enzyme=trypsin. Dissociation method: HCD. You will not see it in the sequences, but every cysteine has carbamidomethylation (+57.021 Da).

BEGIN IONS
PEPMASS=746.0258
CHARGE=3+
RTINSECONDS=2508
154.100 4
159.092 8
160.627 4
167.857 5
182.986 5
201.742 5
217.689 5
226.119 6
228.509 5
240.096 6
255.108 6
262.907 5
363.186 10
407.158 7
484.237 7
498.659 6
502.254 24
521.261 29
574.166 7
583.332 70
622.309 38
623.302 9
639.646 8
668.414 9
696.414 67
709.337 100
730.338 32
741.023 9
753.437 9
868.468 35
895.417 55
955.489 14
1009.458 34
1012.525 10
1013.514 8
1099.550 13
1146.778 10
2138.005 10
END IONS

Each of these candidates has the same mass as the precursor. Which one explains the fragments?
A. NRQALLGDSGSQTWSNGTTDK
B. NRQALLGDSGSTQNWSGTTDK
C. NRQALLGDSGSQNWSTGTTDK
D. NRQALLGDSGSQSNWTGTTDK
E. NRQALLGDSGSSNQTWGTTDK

Answer: C

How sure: confident
Identified fragments: 363.186 y3 | 521.261 y5 | 622.309 y6 | 709.337 y7 | 895.417 y8 | 1009.458 y9 | 583.332 b5 | 696.414 b6 | 753.437 b7 | 868.468 b8 | 955.489 b9 | 1012.525 b10 | 1099.550 b11 | 159.092 imm. W